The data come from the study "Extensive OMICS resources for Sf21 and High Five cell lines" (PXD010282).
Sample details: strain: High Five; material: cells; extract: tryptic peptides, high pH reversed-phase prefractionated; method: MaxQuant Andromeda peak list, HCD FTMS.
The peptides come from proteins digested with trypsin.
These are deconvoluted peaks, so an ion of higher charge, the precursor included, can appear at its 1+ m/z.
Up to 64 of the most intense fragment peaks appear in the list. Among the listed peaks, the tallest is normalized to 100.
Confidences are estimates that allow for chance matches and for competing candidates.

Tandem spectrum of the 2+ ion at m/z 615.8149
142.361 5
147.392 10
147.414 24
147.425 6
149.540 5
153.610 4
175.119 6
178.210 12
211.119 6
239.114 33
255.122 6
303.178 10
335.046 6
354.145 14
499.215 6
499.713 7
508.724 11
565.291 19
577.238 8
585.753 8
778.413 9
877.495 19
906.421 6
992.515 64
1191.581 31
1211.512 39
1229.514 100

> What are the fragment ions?
992.515 → y8
239.114 → b2
565.291 → y9 2+
877.495 → y7
778.413 → y6
211.119 → a2
175.119 → y1

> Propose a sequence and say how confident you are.
- THDVVQQFTR [99%]